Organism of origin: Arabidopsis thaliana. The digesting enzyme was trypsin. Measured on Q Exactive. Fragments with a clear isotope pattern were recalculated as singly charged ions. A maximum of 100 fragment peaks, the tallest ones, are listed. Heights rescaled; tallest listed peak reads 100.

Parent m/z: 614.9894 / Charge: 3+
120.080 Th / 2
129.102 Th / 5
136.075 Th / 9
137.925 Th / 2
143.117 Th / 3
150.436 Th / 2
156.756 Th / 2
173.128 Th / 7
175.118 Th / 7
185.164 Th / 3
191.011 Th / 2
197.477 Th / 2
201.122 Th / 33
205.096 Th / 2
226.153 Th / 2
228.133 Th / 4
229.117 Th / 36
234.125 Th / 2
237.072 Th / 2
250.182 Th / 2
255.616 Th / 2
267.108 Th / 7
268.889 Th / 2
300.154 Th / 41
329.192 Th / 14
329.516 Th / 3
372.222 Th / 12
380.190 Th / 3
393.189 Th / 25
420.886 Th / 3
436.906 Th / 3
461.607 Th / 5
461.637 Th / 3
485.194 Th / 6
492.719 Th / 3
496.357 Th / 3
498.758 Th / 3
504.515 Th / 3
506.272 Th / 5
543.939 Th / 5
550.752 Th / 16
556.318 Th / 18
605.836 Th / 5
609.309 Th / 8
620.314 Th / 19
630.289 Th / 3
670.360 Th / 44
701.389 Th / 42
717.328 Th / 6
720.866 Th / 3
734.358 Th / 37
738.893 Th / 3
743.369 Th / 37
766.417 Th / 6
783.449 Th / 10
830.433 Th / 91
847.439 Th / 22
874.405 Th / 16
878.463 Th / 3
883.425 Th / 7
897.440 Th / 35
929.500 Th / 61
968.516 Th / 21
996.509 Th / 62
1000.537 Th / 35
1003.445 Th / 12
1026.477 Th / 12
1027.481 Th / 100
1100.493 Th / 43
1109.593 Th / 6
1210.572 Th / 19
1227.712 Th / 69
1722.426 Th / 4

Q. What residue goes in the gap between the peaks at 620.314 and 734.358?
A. Gap 114.044: asparagine (N), residue mass 114.043.

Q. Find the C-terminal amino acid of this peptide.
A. R, that is, arginine.

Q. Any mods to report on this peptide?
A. Affirmative: oxidation on M15.

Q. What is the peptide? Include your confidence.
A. LSYLHEPGVLNNLAM[Oxidation]R (almost certain, 99%)

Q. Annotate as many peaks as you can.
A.
136.075	imm. Y
173.128	a2
175.118	y1
201.122	b2
228.133	int(LN)
267.108	int(HE)
329.192	y3-64
380.190	int(LHE)
393.189	y3
498.758	b9^2+
506.272	y4
556.318	y5-64
609.309	p-17^3+
620.314	y5
670.360	y6-64
717.328	y6-17
734.358	y6
743.369	b6
847.439	y7
897.440	b8
968.516	a9
996.509	b9
1109.593	b10

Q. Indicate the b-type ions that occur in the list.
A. b2, b6, b8, b9 and b10.

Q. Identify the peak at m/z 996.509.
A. The peak at m/z 996.509 is the ion b9, which here means the first 9 residues (LSYLHEPGV), charge 1+.